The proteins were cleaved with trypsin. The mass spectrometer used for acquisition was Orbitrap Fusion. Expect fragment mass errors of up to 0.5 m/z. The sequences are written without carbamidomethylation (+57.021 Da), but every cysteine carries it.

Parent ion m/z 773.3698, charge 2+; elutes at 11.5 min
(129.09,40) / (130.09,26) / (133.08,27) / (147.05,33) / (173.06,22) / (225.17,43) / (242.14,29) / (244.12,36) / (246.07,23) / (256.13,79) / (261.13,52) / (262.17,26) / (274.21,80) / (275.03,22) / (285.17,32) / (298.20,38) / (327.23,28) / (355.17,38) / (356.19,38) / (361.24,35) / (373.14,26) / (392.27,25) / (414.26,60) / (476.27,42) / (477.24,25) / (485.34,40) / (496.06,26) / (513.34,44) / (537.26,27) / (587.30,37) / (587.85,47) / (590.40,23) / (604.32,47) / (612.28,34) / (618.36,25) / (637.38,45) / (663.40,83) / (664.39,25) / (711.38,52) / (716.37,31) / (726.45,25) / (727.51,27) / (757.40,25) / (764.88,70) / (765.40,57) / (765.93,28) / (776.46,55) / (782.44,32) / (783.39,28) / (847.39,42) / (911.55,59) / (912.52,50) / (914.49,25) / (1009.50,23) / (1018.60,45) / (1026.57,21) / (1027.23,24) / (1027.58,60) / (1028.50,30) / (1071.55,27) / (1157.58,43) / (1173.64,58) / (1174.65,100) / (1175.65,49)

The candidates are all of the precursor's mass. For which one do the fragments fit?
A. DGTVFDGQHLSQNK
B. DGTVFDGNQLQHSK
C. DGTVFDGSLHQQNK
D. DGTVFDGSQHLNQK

Final answer: A, DGTVFDGQHLSQNK.

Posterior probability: 99%
Fragment assignments: y1 = 147.05, y2 = 261.13, y4 = 476.27, y6 = 726.45, y8 = 911.55, y9 = 1026.57, y10 = 1173.64, y10++ = 587.30, b2 = 173.06, b3 = 274.21, b4 = 373.14, b11 = 1157.58, y9-NH3 = 1009.50, b3-H2O = 256.13, b4-H2O = 355.17, a3 = 246.07